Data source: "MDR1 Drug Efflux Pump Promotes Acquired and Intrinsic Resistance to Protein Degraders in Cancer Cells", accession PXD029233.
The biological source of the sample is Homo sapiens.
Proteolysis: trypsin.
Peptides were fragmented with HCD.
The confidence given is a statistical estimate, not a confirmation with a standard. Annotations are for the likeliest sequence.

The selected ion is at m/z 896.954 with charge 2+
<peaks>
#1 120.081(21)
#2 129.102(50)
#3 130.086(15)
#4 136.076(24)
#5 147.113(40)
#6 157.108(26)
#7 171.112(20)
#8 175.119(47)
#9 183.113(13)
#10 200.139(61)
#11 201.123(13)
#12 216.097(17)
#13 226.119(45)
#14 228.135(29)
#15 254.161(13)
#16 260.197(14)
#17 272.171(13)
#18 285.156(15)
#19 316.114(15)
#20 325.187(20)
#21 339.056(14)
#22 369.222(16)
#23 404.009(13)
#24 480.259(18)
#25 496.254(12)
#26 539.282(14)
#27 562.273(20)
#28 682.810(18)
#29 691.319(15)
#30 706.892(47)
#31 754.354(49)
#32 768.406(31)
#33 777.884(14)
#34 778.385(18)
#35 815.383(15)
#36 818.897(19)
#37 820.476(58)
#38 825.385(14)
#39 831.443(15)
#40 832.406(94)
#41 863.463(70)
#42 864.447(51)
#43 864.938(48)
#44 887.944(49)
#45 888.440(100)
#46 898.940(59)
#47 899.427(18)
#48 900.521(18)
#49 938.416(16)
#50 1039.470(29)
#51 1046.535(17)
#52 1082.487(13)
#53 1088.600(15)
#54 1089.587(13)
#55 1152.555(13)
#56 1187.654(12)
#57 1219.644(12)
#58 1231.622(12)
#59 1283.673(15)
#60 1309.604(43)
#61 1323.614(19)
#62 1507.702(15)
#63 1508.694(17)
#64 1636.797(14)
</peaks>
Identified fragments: 175.119: y1+ +R, 562.273: y4+ +WNS, 691.319: y5+ +E, 1636.797: y14+, 818.897: y14++, 254.161: b2+ +RP, 480.259: b4+ +PE, 1231.622: b11+, 157.108: y1-H2O+, 887.944: precursor-H2O++, 888.440: precursor-NH3++
Proposed sequence: RPPESPPIVEEWNSR, 90%
Elemental formula: C79H121N23O25
Intensity explained: 19%
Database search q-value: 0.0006
Precursor neutral mass: 1791.893 Da
Order not fixed by the main ion series: P3-E4, S5-E10, W12-S14